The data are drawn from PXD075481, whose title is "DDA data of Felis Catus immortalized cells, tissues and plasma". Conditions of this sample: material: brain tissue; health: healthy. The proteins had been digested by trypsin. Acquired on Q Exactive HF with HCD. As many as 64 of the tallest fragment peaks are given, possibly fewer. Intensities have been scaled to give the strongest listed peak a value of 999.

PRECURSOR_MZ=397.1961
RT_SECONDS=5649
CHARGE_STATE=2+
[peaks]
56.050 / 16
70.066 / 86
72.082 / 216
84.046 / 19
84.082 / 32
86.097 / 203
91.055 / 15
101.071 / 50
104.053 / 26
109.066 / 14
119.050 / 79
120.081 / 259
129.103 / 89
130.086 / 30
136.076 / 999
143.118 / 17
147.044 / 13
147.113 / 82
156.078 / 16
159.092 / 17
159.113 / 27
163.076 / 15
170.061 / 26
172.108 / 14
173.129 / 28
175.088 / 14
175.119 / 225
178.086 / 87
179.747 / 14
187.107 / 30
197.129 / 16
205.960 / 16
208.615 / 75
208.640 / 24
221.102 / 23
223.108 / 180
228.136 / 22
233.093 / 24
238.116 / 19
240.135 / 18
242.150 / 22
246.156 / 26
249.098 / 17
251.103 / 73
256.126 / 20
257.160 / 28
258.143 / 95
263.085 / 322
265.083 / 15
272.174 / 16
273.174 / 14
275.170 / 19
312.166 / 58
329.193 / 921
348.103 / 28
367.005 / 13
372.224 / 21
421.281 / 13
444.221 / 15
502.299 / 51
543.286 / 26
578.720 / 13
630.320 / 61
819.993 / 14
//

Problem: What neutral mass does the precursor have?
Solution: Neutral mass: 792.378 Da; formula: (m/z − 1.00728) × 2.

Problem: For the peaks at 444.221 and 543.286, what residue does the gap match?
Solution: The gap comes to 99.065. The residue that fits is valine (V), residue mass 99.068.

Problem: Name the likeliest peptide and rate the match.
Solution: YSVDPGR
How sure: 98%

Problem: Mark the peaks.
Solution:
imm. P: 70.066
imm. V: 72.082
imm. Y: 136.076
int. SV-28: 159.113
y1: 175.119
int. SV: 187.107
a2: 223.108
b2-18: 233.093
b2: 251.103
y3-17: 312.166
y3: 329.193
y4: 444.221
y5: 543.286
y6: 630.320